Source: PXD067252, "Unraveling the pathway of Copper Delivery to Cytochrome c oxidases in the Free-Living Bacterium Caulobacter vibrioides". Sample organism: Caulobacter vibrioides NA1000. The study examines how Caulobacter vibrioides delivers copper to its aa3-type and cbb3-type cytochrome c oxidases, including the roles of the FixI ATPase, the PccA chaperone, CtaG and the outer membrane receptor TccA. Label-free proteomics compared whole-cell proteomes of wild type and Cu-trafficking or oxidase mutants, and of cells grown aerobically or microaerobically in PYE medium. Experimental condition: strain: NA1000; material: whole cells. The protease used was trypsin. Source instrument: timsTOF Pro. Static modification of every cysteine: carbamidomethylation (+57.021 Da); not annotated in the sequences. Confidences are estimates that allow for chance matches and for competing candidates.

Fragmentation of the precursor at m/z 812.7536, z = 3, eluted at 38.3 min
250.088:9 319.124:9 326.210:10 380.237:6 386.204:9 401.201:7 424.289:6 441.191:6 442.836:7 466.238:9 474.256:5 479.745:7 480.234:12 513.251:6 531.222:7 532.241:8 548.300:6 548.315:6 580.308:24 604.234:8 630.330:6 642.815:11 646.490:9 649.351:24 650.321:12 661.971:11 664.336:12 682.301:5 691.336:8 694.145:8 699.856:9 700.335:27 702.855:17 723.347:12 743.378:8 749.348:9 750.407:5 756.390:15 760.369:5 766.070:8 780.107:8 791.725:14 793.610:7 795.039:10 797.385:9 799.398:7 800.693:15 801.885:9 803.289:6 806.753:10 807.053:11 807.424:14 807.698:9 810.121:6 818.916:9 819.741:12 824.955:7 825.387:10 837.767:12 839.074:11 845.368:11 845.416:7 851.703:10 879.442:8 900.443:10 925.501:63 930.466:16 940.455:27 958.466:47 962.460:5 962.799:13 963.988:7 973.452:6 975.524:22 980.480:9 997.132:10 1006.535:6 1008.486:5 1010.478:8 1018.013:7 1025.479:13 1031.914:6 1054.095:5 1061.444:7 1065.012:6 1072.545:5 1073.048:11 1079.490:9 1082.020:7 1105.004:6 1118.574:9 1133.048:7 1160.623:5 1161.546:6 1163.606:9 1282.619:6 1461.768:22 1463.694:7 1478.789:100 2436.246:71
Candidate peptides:
1) EKN(deam)CAALGIPAGTNIIYTSSVAGK (prob. 0.85)
2) another sequence or form (prob. 0.15)
PTMs: deamidation on N3
Monoisotopic mass: 2435.2366 Da
Precursor mass error: +1.0 ppm
Bonds covered: 8 of 23
Source protein: TonB-dependent outer membrane receptor ChvT (chvT, A0A0H3CCA6)
Neutral mass: 2435.239 Da
Order not fixed by the main ion series: E1-A5, A6-L7, P10-T13, N14-I15, I16-Y17, S19-K24
Fragment ions:
386.204 int GTNI
479.745 b9++
548.300 y6
604.234 b5
642.815 b13++
649.351 y7
691.336 b14-NH3++
756.390 b15++
806.753 prec-H2O+++
824.955 y17++
845.368 b8
925.501 y9
930.466 a9
940.455 b9-H2O
958.466 b9
1072.545 b21-H2O++
1073.048 b21-NH3++
1461.768 y15-NH3
1478.789 y15
2436.246 prec